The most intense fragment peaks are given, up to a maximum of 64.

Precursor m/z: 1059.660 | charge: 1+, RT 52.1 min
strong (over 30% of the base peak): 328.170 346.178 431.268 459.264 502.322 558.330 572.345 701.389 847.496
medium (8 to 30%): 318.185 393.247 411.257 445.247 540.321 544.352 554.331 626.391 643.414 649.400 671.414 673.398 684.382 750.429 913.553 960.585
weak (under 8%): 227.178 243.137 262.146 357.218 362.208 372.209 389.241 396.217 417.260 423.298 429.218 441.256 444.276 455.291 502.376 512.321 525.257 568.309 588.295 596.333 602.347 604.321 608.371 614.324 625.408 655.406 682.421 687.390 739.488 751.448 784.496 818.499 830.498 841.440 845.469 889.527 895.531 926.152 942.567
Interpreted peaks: y3+ (389.24); y4+ (502.32); y5+ (649.40); y6+ (750.43); y7+ (847.50); y8+ (960.59); b4+ (411.26); b5+ (558.33); b6+ (671.41); b7+ (784.50); b8+ (913.55); y8-H2O+ (942.57); b4-H2O+ (393.25); b5-H2O+ (540.32); b8-H2O+ (895.53); a6+ (643.41); int(PTF-H2O) (328.17); int(PTF) (346.18); int(TFI) (362.21); int(LPTF) (459.26); int(PTFIL) (572.35); int(PTFILE) (701.39)
Best candidate: VLPTFILEK, probability 0.99
Elemental formula: C52H86N10O13

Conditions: Sample: Homo sapiens. Sample conditions: material: pancreatic islets; clinical group: non-diabetic donor; treatment: none (untreated); extract: HLA class I-bound peptides (W6/32 immunoprecipitation). Take into account that no protease digestion was applied to these peptides. Measured on timsTOF SCP.